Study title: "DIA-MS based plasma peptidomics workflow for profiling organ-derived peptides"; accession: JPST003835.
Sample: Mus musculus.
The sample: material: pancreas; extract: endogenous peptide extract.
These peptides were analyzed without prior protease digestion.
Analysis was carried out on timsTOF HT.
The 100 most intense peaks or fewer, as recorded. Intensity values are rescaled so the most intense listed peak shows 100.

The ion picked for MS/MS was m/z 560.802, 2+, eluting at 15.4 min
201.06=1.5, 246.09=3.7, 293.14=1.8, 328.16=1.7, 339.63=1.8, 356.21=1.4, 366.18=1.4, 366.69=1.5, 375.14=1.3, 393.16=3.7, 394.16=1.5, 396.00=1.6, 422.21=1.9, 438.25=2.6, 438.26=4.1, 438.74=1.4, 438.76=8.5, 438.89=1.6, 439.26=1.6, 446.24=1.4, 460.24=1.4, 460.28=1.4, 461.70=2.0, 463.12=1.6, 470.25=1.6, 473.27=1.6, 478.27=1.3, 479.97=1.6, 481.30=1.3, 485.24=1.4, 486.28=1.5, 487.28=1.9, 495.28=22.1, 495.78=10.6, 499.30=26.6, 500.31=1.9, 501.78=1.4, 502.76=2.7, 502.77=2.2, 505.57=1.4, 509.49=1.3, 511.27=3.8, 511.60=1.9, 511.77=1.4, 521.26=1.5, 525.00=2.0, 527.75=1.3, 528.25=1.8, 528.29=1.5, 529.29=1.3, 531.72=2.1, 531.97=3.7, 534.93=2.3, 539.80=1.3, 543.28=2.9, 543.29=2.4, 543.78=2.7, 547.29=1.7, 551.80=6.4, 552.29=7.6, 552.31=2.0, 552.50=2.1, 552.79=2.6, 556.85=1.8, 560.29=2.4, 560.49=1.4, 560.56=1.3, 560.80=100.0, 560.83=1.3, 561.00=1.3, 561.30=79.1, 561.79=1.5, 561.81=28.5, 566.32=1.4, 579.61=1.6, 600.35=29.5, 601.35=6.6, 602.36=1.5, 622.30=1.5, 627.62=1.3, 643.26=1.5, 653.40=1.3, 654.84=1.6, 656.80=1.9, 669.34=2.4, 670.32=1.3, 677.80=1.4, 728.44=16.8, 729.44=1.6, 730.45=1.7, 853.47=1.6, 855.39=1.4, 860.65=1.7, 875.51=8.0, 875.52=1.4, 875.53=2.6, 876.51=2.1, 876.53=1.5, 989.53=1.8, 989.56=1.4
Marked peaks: 499.30 [y5]; 600.35 [y6 +T]; 728.44 [y7 +K]; 875.51 [y8 +F]; 438.26 [y8++]; 989.56 [y9 +N]; 495.28 [y9++]; 246.09 [b2 +MN]; 393.16 [b3 +F]; 521.26 [b4 +K]; 622.30 [b5 +T]; 356.21 [y7-NH3++]; 551.80 [precursor-H2O++]; 552.29 [precursor-NH3++]; 560.80 [precursor++]; 495.78 [y9++ isotope]; 500.31 [y5 isotope]; 552.31 [precursor-H2O++ isotope]; 552.79 [precursor-NH3++ isotope]; 561.30 [precursor++ isotope]; 561.81 [precursor++ 2nd isotope]; 601.35 [y6 isotope]; 729.44 [y7 isotope]; 876.51 [y8 isotope]
Top hit: MNFKTPRGAV - 99%
PTMs: none | Calculated monoisotopic mass: 1119.5859 Da | Matched intensity: 73%